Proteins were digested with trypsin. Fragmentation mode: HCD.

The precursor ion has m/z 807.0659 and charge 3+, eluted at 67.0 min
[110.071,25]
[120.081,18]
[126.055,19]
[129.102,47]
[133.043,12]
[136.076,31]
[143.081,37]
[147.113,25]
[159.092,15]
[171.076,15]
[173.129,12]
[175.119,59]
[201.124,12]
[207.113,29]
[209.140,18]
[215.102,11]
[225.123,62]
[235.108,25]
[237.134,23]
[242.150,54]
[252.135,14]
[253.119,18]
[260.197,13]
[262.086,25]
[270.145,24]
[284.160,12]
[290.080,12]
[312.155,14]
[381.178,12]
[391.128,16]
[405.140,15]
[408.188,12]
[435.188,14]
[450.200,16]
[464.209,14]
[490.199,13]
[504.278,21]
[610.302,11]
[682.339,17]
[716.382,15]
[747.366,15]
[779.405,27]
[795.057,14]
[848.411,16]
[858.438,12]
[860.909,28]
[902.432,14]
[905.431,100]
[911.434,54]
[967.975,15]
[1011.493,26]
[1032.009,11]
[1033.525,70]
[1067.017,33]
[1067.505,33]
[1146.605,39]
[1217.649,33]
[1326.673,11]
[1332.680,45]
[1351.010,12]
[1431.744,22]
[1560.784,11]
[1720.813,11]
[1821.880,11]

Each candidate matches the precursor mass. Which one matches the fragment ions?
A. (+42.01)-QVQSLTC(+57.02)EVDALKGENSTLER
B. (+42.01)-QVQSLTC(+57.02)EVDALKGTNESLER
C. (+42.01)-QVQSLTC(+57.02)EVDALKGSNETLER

Choice B ((+42.01)-QVQSLTC(+57.02)EVDALKGTNESLER). Count the b and y ions that match: 18 for A, 20 for B and 18 for C.

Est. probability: 99%
Assigned peaks:
133.04  imm(C(cam))
143.08  a1
171.08  b1
173.13  internal SL-CO
175.12  y1
201.12  internal SL
215.10  internal VD
242.15  a2
252.14  b2-H2O
253.12  b2-NH3
262.09  internal TC(+57.02)
270.15  b2
290.08  internal C(+57.02)E
381.18  b3-NH3
391.13  internal TC(+57.02)E
490.20  internal TC(+57.02)EV
504.28  y4
682.34  b6-NH3
716.38  y13^2+
747.37  y6
848.41  y7
860.91  y15^2+
902.43  y16-H2O^2+
905.43  y8
911.43  y16^2+
967.98  y17^2+
1011.49  y18^2+
1033.53  y9
1067.02  y19-NH3^2+
1146.61  y10
1217.65  y11
1332.68  y12
1431.74  y13
1560.78  y14
1720.81  y15
1821.88  y16